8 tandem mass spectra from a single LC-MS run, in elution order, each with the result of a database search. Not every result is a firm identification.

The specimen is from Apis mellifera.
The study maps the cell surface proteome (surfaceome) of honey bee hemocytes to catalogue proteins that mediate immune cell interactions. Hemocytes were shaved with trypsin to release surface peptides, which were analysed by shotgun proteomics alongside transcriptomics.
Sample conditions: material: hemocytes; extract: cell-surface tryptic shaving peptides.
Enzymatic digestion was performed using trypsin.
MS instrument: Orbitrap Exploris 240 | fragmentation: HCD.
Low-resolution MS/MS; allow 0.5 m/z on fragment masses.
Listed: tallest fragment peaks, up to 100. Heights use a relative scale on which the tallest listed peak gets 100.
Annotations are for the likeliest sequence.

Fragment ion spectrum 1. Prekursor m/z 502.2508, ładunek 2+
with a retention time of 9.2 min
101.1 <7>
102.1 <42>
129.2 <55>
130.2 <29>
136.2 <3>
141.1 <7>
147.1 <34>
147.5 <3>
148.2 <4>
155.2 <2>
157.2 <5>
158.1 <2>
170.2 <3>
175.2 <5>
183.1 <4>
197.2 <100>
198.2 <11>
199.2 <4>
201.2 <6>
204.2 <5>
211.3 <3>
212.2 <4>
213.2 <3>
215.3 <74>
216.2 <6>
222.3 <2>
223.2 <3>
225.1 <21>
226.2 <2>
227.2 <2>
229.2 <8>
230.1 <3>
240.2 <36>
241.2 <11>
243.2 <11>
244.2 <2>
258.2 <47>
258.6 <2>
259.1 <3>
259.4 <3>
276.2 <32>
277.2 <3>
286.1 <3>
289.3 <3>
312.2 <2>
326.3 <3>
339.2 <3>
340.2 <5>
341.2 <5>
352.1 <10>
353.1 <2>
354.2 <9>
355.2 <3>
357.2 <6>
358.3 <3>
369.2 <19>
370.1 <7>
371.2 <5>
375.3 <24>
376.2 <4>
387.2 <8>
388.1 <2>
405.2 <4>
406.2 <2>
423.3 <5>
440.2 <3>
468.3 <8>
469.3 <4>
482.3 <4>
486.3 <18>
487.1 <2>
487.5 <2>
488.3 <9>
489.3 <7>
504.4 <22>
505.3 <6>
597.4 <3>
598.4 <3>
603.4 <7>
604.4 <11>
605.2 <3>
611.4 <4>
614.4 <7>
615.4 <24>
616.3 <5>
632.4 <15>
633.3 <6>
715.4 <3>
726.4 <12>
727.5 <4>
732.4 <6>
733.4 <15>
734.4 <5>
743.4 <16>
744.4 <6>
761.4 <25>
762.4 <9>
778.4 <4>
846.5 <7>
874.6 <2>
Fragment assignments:
a2	215.3
y1-H2O	129.2
y2-H2O	258.2
a1	102.1
y1	147.1
y2	276.2
y6	761.4
y3	375.3
y5-NH3	615.4
y4	504.4
b2-H2O	225.1
y4-H2O	486.3
y6-H2O	743.4
y5	632.4
b2	243.2
b3-H2O	354.2
y6 isotope	762.4
y5-H2O	614.4
y5 isotope	633.3
y4 isotope	505.3
y3-H2O	357.2
y5-NH3 isotope	616.3
b5-H2O	611.4
y3 isotope	376.2
b4-H2O	482.3
b3-H2O isotope	355.2
Best match: ELEQEVEK (near certain)
Cleavages seen: 6 of 7; Taxon: Apis mellifera; Precursor neutral mass: 1002.487 Da; Residues the ladder does not order: E1-L2

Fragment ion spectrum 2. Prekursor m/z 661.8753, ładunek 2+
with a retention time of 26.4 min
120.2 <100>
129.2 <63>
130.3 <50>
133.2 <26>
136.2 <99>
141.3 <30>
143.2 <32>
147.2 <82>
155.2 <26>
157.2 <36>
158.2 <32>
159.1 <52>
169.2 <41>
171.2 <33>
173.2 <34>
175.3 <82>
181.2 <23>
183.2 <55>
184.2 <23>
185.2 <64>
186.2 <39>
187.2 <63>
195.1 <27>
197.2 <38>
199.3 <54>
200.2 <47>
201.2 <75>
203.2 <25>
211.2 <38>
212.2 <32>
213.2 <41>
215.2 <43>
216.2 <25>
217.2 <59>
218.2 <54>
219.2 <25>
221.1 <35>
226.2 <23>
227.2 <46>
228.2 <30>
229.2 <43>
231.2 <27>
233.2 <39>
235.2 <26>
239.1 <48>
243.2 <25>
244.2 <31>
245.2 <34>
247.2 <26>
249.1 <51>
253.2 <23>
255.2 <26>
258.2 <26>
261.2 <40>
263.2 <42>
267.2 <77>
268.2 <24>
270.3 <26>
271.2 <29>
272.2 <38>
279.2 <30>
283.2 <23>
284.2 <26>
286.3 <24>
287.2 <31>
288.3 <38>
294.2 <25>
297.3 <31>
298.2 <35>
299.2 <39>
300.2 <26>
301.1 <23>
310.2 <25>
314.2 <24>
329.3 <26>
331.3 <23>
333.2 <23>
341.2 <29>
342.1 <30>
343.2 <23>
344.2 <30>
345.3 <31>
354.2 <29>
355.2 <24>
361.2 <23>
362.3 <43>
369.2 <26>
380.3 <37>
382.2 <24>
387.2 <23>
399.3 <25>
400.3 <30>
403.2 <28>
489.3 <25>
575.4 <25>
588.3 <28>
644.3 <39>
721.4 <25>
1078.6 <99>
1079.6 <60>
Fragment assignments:
y1	147.2
b2	267.2
b2-H2O	249.1
a2	239.1
b3-H2O	362.3
b3	380.3
b6	721.4
y5	489.3
y3-NH3	314.2
y3	331.3
Best match: HELINNLGTIAK (very likely)
Cleavages seen: 6 of 11; Taxon: Apis mellifera; Precursor neutral mass: 1321.736 Da; Residues the ladder does not order: H1-E2, I4-N6, G8-T9, I10-A11

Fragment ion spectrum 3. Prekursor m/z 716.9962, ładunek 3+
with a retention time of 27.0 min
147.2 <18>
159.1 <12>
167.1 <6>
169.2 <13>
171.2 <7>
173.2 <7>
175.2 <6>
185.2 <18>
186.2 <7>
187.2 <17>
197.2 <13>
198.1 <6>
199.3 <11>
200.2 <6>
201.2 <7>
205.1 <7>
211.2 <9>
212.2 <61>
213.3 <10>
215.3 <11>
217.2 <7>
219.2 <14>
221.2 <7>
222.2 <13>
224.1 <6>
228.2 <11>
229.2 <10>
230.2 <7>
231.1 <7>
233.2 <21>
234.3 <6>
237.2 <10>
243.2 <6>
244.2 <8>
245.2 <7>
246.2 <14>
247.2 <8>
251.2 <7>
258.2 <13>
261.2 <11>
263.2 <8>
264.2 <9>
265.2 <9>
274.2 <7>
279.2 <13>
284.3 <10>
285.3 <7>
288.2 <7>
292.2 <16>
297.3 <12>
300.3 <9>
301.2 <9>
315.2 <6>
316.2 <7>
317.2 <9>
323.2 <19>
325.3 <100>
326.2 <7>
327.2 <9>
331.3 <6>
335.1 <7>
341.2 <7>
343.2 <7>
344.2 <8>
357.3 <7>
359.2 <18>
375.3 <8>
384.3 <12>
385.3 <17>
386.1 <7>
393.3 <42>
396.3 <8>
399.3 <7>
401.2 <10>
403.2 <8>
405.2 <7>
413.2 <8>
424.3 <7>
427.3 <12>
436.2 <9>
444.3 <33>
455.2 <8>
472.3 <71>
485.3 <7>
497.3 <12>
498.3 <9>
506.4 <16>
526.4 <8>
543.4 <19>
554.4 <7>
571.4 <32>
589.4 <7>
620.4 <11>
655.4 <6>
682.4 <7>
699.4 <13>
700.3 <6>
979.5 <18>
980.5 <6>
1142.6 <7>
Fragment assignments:
b8 2+	472.3
b6 2+	393.3
a5	571.4
y2	233.2
a2	219.2
imm. W	159.1
y4	497.3
b3	384.3
b5 2+	300.3
y3	396.3
b4	485.3
y6	655.4
Best match: FVHTNWTGHGGNVSASTYDV (likely)
Precursor neutral mass: 2147.967 Da

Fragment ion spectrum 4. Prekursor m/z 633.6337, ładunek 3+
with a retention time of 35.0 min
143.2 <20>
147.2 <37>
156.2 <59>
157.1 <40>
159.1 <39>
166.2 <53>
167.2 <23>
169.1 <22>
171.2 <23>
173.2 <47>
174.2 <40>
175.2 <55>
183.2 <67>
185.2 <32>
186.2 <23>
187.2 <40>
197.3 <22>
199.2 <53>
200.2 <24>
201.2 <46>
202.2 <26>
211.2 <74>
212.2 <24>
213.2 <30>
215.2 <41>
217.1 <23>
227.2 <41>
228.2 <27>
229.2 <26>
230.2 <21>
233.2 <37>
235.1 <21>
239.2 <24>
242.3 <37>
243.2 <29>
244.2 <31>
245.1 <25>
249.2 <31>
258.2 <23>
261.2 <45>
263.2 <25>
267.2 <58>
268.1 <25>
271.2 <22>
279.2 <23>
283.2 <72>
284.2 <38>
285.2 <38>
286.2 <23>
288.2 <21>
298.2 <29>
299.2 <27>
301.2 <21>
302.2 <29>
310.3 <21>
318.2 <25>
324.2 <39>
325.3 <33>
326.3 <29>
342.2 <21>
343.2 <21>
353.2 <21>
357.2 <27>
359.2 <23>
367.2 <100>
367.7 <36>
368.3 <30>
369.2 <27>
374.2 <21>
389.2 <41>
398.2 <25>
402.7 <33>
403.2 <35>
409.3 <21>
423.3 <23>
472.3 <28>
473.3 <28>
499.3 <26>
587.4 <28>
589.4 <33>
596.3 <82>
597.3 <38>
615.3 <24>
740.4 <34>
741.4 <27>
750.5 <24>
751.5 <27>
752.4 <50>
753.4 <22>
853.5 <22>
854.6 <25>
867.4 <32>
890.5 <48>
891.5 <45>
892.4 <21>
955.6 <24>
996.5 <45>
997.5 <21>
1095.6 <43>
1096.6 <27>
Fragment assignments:
b6 2+	367.2
b5	596.3
b2	267.2
y1	175.2
y6	752.4
y8	996.5
y9	1095.6
y3	389.2
b5 isotope	597.3
y5	589.4
b7 2+	402.7
y7	867.4
b2-H2O	249.2
y9 isotope	1096.6
a2	239.2
y6 isotope	753.4
y2-NH3	271.2
y2	288.2
y8 isotope	997.5
Best match: HESLEHAVEDYAETIR (near certain)
Cleavages seen: 11 of 15; Precursor neutral mass: 1897.879 Da; Residues the ladder does not order: H1-E2, S3-E5, A12-E13

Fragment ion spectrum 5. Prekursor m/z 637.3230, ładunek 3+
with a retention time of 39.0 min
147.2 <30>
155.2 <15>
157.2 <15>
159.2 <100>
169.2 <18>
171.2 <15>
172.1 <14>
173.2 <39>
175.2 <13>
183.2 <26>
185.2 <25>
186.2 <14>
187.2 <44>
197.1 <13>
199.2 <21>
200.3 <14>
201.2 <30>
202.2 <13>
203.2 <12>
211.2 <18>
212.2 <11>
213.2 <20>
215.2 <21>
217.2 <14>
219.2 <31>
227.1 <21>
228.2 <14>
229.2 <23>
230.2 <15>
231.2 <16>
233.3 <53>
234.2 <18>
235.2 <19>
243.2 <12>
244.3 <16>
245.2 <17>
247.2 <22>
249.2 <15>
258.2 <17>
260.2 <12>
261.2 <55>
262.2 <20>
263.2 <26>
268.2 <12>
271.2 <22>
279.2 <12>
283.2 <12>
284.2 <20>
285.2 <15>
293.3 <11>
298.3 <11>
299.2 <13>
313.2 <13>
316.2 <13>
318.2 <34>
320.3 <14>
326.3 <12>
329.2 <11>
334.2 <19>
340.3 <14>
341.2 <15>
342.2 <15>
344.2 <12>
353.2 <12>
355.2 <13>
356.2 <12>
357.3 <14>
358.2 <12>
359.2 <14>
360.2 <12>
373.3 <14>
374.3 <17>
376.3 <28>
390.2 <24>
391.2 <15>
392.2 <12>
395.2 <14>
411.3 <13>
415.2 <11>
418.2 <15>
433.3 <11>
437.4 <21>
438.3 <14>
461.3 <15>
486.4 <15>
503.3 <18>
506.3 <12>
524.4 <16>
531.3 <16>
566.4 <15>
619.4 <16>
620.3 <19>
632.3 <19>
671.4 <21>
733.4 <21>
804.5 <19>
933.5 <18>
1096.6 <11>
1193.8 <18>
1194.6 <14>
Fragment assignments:
a2	159.2
b2	187.2
y1	147.2
y6	733.4
b3	334.2
y7	804.5
y5	632.3
y8	933.5
b2-H2O	169.2
y4	503.3
y3	374.3
b3-H2O	316.2
y2	260.2
y9	1096.6
b4	433.3
Best match: SVFVGNIPYEATEENLK (near certain)
Cleavages seen: 12 of 16; Taxon: Apis mellifera; Precursor neutral mass: 1908.947 Da; Residues the ladder does not order: S1-V2, G5-P8

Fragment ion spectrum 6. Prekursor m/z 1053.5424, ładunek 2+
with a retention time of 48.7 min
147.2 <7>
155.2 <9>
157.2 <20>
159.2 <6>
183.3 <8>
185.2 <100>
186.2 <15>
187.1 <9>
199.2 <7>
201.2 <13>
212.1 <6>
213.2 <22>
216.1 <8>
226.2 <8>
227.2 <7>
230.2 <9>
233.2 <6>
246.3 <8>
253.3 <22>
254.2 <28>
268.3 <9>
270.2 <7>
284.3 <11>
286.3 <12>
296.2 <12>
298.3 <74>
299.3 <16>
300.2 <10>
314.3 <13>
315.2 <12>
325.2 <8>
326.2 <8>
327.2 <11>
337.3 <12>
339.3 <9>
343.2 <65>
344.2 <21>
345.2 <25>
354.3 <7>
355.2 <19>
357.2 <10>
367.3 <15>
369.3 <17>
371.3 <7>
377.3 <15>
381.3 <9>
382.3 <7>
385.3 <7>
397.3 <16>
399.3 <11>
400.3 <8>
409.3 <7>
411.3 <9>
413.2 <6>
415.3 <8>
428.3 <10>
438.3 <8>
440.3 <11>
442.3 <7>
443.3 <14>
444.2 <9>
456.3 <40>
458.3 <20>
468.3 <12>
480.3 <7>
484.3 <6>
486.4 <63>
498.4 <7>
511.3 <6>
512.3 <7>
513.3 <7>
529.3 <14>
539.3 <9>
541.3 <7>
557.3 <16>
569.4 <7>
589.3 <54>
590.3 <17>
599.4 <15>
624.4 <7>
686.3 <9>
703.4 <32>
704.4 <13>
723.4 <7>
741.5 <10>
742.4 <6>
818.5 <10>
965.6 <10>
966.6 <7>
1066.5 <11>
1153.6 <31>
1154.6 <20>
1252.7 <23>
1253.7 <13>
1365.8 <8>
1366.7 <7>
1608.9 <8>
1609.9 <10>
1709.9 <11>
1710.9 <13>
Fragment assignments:
b2	185.2
b3	298.3
y5	589.3
y6	703.4
y10	1153.6
y11	1252.7
y10 isotope	1154.6
a2	157.2
y5 isotope	590.3
a4	369.3
b4	397.3
y3	377.3
y6 isotope	704.4
y16 isotope	1710.9
y11 isotope	1253.7
y16	1709.9
y9	1066.5
y7	818.5
y8	965.6
b8	741.5
y6-NH3	686.3
y12	1365.8
y15	1608.9
y2	246.3
b8-H2O	723.4
y8 isotope	966.6
a3	270.2
y12 isotope	1366.7
y1	147.2
b5-H2O	480.3
b5	498.4
Best match: LALVTGGEIVSTFDNPDMVK (near certain)
Cleavages seen: 15 of 19; Taxon: Apis mellifera; Precursor neutral mass: 2105.070 Da; Residues the ladder does not order: L1-A2, G6-E8, P16-D17

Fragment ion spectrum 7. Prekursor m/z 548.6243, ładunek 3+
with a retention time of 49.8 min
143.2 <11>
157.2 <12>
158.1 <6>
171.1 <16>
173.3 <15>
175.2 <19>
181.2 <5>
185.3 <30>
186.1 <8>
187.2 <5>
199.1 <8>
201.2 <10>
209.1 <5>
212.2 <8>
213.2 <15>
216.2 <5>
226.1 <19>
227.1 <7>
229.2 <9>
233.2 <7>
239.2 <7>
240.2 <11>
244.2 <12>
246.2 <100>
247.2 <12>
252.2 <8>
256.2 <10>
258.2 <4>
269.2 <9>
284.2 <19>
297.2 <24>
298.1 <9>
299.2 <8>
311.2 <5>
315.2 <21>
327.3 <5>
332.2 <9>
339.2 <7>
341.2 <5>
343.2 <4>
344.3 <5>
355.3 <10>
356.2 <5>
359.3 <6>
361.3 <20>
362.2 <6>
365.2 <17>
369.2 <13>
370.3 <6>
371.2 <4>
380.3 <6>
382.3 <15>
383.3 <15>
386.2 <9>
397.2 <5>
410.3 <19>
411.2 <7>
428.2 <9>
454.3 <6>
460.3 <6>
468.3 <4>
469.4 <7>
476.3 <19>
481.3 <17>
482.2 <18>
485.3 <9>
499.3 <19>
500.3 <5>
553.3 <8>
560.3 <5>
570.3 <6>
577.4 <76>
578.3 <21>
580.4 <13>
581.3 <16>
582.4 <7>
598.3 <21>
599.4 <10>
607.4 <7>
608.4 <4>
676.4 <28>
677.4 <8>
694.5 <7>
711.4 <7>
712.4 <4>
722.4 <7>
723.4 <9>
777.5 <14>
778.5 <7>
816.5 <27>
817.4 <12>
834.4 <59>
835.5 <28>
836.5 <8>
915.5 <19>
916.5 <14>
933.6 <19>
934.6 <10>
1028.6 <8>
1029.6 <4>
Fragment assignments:
y2	246.2
y5	577.4
y8	834.4
y6	676.4
y8 isotope	835.5
b3-H2O	297.2
b6	598.3
y5 isotope	578.3
b3	315.2
y3	361.3
b4-H2O	410.3
y9	933.6
y1	175.2
b5	499.3
b2-H2O	226.1
y4	476.3
b5-H2O	481.3
b6-NH3	581.3
y7	777.5
b6-H2O	580.4
b2	244.2
y1-H2O	157.2
y9 isotope	934.6
b6 isotope	599.4
y2-NH3	229.2
b4	428.2
y6 isotope	677.4
y10-H2O	1028.6
b6-NH3 isotope	582.4
b7-NH3	694.5
y7 isotope	778.5
b7	711.4
y3 isotope	362.2
y5-NH3	560.3
b5 isotope	500.3
y3-NH3	344.3
y3 2+	181.2
a2	216.2
y3-H2O	343.2
Best match: ENAIAVIVGTVTDDAR (near certain)
Cleavages seen: 14 of 15; Taxon: Apis mellifera; Precursor neutral mass: 1642.851 Da; Residues the ladder does not order: E1-N2

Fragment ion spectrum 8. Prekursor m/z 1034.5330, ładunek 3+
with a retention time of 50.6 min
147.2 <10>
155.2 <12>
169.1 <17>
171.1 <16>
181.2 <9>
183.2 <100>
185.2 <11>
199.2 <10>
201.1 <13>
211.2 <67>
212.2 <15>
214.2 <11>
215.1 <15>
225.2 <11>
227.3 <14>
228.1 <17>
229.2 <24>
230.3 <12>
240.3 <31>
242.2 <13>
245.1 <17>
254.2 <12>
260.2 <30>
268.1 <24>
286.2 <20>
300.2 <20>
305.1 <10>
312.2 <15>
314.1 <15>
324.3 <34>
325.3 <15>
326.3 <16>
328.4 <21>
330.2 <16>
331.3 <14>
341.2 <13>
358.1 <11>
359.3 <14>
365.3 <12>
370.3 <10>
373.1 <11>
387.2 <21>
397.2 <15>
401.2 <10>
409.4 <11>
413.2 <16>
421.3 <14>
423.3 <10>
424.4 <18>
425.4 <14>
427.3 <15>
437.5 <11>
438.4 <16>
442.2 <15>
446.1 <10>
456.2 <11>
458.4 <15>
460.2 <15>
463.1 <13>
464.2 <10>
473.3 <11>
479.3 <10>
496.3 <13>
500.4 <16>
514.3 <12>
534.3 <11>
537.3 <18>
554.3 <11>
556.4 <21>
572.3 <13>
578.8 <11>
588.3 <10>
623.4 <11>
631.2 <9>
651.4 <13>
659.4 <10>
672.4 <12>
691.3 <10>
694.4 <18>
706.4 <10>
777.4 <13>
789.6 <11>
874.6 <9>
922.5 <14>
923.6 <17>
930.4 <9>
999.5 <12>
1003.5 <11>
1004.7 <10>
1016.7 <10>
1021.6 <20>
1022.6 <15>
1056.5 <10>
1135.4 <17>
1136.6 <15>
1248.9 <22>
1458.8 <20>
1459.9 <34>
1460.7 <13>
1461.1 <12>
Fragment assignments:
y2	260.2
b3-H2O	286.2
y13	1458.8
y9	1021.6
y6	694.4
y10	1135.4
b5	500.4
b2-H2O	171.1
y4-H2O	442.2
y4	460.2
y10 isotope	1136.6
y9 isotope	1022.6
y8	922.5
y2-H2O	242.2
y5	623.4
b9 or y9-H2O	1003.5
y1	147.2
b4	401.2
b6	631.2
Best match: STDPVMQDEIFGPILPIINVNNAYEAIK (near certain)
Cleavages seen: 12 of 27; Taxon: Apis mellifera; Precursor neutral mass: 3100.577 Da; Residues the ladder does not order: S1-P4, Q7-L15, P16-I18, E25-A26